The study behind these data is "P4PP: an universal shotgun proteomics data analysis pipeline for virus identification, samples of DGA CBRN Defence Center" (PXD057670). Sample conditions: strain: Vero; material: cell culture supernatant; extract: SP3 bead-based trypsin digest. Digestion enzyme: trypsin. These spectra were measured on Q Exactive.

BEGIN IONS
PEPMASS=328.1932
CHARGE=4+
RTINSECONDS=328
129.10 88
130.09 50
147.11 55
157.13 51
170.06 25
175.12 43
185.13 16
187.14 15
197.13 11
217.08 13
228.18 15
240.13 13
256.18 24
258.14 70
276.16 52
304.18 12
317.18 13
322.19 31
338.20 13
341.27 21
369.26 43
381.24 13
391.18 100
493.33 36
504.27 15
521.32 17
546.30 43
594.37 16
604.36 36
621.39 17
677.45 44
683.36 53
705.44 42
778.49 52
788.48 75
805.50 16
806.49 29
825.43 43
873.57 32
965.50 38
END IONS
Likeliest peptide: ALHKAALTIDEK (99%)
Mods: none | Formula: C58H100N16O18 | Calculated mass: 1308.7402 Da | Bond coverage: 8 of 11 | Protein: Alpha-1-antiproteinase (SERPINA1, P34955) | Location: 354-365 | Precursor neutral mass: 1308.744 Da | Residues whose order the peaks leave open: A1-L2, K4-A5, A6-L7
Ion assignments: y1 = 147.11 | y2 = 276.16 | y3 = 391.18 | y4 = 504.27 | b2 = 185.13 | b3 = 322.19 | b5 = 521.32 | b7 = 705.44 | b8 = 806.49 | y1-H2O = 129.10 | y1-NH3 = 130.09 | y2-H2O = 258.14 | b3-H2O = 304.18 | b8-H2O = 788.48 | a2 = 157.13 | a5 = 493.33 | a7 = 677.45 | a8 = 778.49
Further peaks fit a co-eluting peptide: RVLIAAHGNSLR, charge 4, m/z 327.45; its peaks: y1 = 175.12 | b2 = 256.18 | b3 = 369.26 | y5 = 546.30 | y6 = 683.36 | y8 = 825.43